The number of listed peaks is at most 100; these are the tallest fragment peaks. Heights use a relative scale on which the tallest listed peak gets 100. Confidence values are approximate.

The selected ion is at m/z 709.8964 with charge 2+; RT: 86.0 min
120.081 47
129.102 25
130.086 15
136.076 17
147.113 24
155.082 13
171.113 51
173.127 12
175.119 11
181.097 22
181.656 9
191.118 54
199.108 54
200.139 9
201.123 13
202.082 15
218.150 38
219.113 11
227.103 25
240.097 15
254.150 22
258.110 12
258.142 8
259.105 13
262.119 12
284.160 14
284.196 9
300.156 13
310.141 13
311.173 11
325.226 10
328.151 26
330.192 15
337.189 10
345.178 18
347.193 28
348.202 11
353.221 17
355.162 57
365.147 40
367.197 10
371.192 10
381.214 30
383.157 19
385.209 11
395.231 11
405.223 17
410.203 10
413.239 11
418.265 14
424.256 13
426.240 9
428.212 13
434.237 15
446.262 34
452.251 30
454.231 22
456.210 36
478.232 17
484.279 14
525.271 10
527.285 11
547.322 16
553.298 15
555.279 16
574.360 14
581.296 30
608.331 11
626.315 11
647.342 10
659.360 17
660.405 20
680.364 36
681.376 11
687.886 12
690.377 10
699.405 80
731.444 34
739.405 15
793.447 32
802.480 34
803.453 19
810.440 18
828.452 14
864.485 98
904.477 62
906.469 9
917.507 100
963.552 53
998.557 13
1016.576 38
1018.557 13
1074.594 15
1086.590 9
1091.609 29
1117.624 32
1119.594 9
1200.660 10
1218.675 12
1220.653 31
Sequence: LSTTVDAALLTSAR
Estimated confidence: very strong, 99%
Backbone bonds with an ion: 10 of 13
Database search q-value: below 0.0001
Organism: Mycobacterium tuberculosis
Neutral mass: 1417.778 Da
Residues whose order the peaks leave open: L1-S2, T11-A13
Matched peaks: y1+ 175.119, y4+ 434.237, y5+ 547.322, y6+ 660.405, y7+ 731.444, y8+ 802.480, y9+ 917.507, y10+ 1016.576, y11+ 1117.624, y12+ 1218.675, b2+ 201.123, y10-H2O+ 998.557, y12-H2O+ 1200.660, b3-H2O+ 284.160, b4-H2O+ 385.209, b5-H2O+ 484.279, a2+ 173.127
Likely also present: TPEQVALVEAYAK, charge 2, m/z 709.88; its peaks: y1+ 147.113, b2+ 199.108, y2+ 218.150, b3+ 328.151, y3+ 381.214, y4+ 452.251, b4+ 456.210, b5+ 555.279, y5+ 581.296, b6+ 626.315, y6+ 680.364, b7+ 739.405, y7+ 793.447, y8+ 864.485, y9+ 963.552, y10+ 1091.609, y11+ 1220.653

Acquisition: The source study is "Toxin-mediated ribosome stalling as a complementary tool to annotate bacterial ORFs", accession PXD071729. In terms of species, the sample is from Mycobacterium tuberculosis H37Rv. The peptides result from digestion with trypsin. For these measurements the instrument was Orbitrap Eclipse.